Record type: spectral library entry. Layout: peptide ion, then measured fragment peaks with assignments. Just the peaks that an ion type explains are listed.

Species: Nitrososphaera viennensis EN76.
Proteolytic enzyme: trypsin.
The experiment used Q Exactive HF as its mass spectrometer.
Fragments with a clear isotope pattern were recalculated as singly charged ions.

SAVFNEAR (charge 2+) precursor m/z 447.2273
> 72.081|821 = Imm-V
> 120.081|160 = Imm-F
> 131.082|432 = a2
> 159.076|361 = b2
> 175.119|108 = y1
> 246.156|184 = y2
> 258.145|101 = b3
> 489.241|412 = y4
> 636.310|999 = y5
> 735.378|348 = y6
Probability correct: 0.99

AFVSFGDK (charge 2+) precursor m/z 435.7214
> 72.081|515 = Imm-V
> 84.081|94 = Imm-K-NH3
> 120.081|886 = Imm-F
> 129.102|177 = y1-H2O
> 147.113|149 = y1
> 191.118|999 = a2
> 219.113|415 = b2
> 262.139|77 = y2
> 319.161|246 = y3
> 466.229|250 = y4
> 553.261|667 = y5
> 652.329|767 = y6
> 799.396|77 = y7
Probability correct: 0.99